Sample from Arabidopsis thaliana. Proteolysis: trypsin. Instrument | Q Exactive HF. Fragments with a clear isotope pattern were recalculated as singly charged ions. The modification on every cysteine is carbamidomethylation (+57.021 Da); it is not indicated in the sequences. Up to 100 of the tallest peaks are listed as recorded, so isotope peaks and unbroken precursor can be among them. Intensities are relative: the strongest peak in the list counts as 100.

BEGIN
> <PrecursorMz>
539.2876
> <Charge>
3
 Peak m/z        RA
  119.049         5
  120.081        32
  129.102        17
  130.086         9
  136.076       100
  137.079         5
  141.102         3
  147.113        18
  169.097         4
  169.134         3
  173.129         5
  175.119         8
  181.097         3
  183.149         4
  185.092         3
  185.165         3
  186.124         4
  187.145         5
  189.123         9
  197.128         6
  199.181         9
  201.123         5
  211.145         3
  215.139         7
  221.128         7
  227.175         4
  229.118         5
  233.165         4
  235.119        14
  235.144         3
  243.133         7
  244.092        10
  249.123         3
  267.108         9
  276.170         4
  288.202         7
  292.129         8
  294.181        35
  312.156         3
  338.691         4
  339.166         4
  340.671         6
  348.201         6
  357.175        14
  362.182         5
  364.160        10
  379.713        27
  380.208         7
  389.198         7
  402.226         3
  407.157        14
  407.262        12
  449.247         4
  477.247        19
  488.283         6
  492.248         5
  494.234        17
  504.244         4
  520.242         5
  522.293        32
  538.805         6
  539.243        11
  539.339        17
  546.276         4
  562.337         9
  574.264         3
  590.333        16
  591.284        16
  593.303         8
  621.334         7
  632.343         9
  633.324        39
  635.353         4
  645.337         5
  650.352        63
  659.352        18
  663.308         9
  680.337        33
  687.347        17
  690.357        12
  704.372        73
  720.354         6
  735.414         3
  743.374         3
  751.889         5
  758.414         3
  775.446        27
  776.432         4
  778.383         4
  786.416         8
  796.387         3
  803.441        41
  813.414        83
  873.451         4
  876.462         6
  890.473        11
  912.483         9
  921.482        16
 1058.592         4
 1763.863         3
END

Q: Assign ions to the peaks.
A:
147.113,y1
294.181,y2
407.262,y3
522.293,y4
650.352,y5
813.414,y6
912.483,y7
751.889,y12++
211.145,b2
348.201,b3
477.247,b4
590.333,b5
704.372,b6
803.441,b7
402.226,b7++
129.102,y1-H2O
130.086,y1-NH3
276.170,y2-H2O
632.343,y5-H2O
633.324,y5-NH3
796.387,y6-NH3
743.374,y12-NH3++
687.347,b6-NH3
786.416,b7-NH3
183.149,a2
562.337,a5
775.446,a7
201.123,internal DI-CO
215.139,internal EL-CO
229.118,internal DI
235.119,internal PH
243.133,internal EL
244.092,internal QD
267.108,internal HE
292.129,internal YQ
339.166,internal ELN-H2O
357.175,internal ELN
364.160,internal PHE
407.157,internal YQD
494.234,internal HELN
504.244,internal QDIF
520.242,internal YQDI
690.357,internal PHELNV
120.081,imm(F)
136.076,imm(Y)
137.079,imm(Y) isotope

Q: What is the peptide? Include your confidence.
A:
1) LPHELNVYQDIFK (confidence 99%)

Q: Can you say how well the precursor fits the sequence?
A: Theory gives m/z 539.2875; the error is then +0.2 ppm.

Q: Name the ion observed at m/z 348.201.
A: The peak at m/z 348.201 comes from b3, that is, the first 3 residues (LPH), charge 1+.

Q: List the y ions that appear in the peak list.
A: y1, y2, y3, y4, y5, y6, y7 and y12.